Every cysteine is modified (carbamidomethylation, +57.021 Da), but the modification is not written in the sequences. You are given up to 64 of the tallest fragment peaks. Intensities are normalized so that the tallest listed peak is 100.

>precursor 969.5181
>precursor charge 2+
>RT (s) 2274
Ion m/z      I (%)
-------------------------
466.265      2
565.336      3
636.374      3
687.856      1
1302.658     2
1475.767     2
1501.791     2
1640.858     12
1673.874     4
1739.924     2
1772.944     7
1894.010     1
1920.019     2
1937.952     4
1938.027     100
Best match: TPVPAVAPSPRYQHTAVF
Estimated confidence: 0.90
PTMs: none
Molecular formula: C90H136N24O24
Theoretical neutral mass: 1937.0159 Da
Precursor error: +2.9 ppm
Explained intensity: 93%
Backbone bonds with an ion: 8 of 17
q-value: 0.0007
Residues whose order the peaks leave open: T1-P2, P4-A5, P8-H14, T15-A16
Ion assignments:
* 466.265 = b5
* 565.336 = b6
* 636.374 = b7
* 1302.658 = y11
* 1501.791 = b14
* 1640.858 = y15
* 1673.874 = b16
* 1739.924 = y16
* 1772.944 = b17
* 1938.027 = precursor

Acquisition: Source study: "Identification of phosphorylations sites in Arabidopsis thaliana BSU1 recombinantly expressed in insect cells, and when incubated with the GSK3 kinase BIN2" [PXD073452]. The origin of the sample is Arabidopsis thaliana. The proteins underwent chymotrypsin digestion.